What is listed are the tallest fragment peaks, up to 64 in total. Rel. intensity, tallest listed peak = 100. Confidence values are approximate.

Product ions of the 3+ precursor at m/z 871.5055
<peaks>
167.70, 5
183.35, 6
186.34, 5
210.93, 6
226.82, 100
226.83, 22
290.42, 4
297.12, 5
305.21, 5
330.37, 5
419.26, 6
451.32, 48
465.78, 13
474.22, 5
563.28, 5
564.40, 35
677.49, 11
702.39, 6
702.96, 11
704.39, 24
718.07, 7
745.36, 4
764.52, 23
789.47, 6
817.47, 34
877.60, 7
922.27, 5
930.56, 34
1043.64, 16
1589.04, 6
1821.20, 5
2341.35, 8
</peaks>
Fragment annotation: 451.32 (y1 +K[TMTpro]), 564.40 (y2 +L), 677.49 (y3 +L), 764.52 (y4 +S), 877.60 (y5 +I), 419.26 (b1 +[TMTpro]-N), 704.39 (b4 +GLD), 817.47 (b5 +L), 930.56 (b6 +I), 1043.64 (b7 +L), 305.21 (whole tag)
Candidates:
  [TMTpro]-NGLDLILSGDTGSSTISLLK[TMTpro] (almost certain)
Mods: a TMTpro tag on the N-terminus and a TMTpro tag on K20
Theoretical neutral mass: 2611.4929 Da

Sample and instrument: Protease for the digest: trypsin. Spectra from Orbitrap Fusion Lumos.